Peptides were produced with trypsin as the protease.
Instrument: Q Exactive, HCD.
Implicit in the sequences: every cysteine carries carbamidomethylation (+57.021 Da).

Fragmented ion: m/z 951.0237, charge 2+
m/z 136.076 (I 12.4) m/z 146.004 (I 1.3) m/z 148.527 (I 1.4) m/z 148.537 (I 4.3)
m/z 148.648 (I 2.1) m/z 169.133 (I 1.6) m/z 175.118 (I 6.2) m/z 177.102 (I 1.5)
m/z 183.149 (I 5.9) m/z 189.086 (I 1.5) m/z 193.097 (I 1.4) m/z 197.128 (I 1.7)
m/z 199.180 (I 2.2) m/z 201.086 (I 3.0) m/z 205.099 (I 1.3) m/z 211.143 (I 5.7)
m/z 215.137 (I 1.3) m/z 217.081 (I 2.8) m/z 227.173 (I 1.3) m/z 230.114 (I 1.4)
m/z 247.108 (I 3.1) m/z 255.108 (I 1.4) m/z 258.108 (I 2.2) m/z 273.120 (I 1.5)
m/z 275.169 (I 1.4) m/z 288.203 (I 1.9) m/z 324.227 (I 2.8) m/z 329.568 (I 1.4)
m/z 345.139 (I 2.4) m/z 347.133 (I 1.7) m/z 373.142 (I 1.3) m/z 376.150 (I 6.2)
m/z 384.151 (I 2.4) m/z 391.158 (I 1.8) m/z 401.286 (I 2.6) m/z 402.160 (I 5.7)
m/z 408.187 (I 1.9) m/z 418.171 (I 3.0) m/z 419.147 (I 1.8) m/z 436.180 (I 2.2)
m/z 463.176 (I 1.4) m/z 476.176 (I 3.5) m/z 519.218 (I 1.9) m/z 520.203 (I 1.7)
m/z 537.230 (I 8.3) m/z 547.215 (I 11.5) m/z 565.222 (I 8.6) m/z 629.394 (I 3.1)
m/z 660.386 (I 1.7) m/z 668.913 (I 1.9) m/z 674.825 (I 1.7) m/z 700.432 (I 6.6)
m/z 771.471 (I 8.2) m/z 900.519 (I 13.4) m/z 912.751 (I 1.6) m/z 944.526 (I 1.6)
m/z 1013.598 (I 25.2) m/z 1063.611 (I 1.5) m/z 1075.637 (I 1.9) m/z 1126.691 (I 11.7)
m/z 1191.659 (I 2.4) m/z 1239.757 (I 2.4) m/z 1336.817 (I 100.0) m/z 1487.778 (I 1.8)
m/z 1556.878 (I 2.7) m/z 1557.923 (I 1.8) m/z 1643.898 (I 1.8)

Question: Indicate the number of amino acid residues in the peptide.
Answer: 18 residues long.

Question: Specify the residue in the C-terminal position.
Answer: R, that is, arginine.

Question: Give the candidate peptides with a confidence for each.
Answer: GAESGYPLILEAAEVILR - secure, 99%

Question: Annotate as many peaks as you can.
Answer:
175.118	y1
288.203	y2
401.286	y3
629.394	y5
700.432	y6
771.471	y7
900.519	y8
1013.598	y9
1126.691	y10
1239.757	y11
1336.817	y12
668.913	y12++
1556.878	y14
258.108	b3
345.139	b4
402.160	b5
565.222	b6
384.151	b5-H2O
547.215	b6-H2O
230.114	a3
537.230	a6
183.149	internal PL-CO
189.086	internal ES-CO
199.180	internal LI-CO
201.086	internal AE
211.143	internal PL
217.081	internal ES
227.173	internal LI
324.227	internal PLI
136.076	immonium Y

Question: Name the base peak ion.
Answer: m/z 1336.817 = y12; the last 12 residues (PLILEAAEVILR), charge 1+.

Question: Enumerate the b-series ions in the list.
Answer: b3, b4, b5 and b6.

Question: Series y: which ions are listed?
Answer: y1, y2, y3, y5, y6, y7, y8, y9, y10, y11, y12 and y14.

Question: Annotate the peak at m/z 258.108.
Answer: For m/z 258.108, the assignment is b3: the first 3 residues (GAE), charge 1+.